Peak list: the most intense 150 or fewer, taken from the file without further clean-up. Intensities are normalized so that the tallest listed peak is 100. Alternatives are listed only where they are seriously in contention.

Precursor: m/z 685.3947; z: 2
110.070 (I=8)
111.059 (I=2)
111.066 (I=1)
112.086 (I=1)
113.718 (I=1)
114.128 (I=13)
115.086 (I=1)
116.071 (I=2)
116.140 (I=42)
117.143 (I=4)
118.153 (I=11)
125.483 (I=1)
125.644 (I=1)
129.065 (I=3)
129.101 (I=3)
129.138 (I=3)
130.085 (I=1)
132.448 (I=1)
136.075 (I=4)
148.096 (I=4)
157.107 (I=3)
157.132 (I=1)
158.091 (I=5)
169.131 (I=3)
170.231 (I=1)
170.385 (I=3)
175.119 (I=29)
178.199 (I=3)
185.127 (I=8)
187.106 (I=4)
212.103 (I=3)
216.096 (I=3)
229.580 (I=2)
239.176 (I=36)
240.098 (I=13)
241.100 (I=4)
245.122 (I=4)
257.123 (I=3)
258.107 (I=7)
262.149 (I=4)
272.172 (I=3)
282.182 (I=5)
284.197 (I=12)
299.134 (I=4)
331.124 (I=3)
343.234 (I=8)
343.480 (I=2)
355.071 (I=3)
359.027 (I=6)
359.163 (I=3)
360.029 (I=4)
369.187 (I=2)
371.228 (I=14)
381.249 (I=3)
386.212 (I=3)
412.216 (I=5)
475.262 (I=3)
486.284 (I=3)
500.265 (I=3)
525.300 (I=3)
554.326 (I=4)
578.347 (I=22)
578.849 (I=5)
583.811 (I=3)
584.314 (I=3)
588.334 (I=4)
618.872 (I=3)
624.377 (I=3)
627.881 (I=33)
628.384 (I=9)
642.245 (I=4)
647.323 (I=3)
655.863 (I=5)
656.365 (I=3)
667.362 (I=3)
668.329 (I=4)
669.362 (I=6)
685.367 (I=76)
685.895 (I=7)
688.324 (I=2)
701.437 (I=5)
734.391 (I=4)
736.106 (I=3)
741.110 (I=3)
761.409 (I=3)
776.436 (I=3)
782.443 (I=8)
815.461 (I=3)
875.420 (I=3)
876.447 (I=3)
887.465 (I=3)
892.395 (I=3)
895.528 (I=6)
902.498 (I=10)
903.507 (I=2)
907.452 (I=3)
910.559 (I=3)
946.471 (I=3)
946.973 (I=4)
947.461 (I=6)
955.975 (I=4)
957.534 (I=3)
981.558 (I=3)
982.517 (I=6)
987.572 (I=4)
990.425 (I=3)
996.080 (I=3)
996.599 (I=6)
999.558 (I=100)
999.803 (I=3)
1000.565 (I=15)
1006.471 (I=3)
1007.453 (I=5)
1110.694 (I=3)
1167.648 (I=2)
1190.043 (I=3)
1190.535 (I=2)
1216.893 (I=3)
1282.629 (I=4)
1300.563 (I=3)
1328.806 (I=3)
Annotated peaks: y_9 at 999.558 | y_11(2+) at 627.881 | y_1 at 175.119 | y_10(2+) at 578.347 | y_9 iso1 at 1000.565 | b_3 at 371.228 | y_8 at 902.498 | y_11(2+) iso1 at 628.384 | b_7 at 782.443 | a_3 at 343.234 | b_6 at 669.362 | b_8 at 895.528 | y_9-NH3 at 982.517 | int PSNI at 412.216 | y_6 at 701.437 | y_1-NH3 at 158.091 | y_10(2+) iso1 at 578.849 | int PSN at 299.134 | a_2 at 187.106 | y_2 at 262.149 | y_2-NH3 at 245.122 | y_3-NH3 at 359.163 | int PSNIL at 525.300 | y_9-H2O at 981.558 | y_11-H2O(2+) at 618.872 | y_1-H2O at 157.107 | y_4 at 475.262 | y_7 at 815.461 | y_8 iso1 at 903.507 | immonium R-NH3 at 112.086
Proposed peptide: DVK(+28.03)PSNILVNSR (0.90)
Mods: dimethylation on K3 | Elemental formula: C59H104N18O19 | Share of listed intensity explained: 41% | Cleavages seen: 10 of 11 | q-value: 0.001 | Measured neutral mass: 1368.775 Da | Order not fixed by the main ion series: V9-N10

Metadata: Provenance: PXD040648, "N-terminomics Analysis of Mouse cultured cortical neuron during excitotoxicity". This sample is of Mus musculus origin. For digestion, trypsin was used. The fragmentation method was HCD, and the measurements were made on LTQ Orbitrap.